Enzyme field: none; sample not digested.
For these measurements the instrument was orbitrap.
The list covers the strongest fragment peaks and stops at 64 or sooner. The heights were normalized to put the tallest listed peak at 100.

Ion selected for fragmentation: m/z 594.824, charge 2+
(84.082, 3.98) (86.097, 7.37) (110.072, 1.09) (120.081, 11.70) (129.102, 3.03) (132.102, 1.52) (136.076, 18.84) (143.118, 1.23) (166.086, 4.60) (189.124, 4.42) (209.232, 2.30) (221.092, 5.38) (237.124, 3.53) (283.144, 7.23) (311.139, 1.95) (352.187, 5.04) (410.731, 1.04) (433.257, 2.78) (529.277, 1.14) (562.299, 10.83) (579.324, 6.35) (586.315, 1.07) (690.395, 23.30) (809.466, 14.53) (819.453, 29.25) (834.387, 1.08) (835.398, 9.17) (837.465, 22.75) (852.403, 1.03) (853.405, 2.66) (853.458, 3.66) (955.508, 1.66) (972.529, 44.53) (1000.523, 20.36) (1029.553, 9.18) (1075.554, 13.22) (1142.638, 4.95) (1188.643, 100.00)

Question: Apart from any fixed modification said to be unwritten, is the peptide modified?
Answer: No reportable modification.

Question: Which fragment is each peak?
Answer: 84.082 Imm-K-NH3; 86.097 Imm-L/I; 120.081 Imm-F; 132.102 y1; 136.076 Imm-Y; 189.124 y2; 352.187 y3; 433.257 b3; 529.277 b8++; 562.299 b4; 586.315 prec-NH3++; 690.395 b5; 809.466 a6; 819.453 b6-H2O; 837.465 b6; 972.529 a7; 1000.523 b7; 1188.643 prec

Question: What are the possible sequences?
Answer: RYLEKFYGL
Confidence: 99%

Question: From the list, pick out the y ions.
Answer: y1, y2 and y3.

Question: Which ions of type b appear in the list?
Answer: b3, b4, b5, b6, b7 and b8.

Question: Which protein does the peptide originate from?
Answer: Macrophage metalloelastase (MMP12, P39900), residues 35 to 43.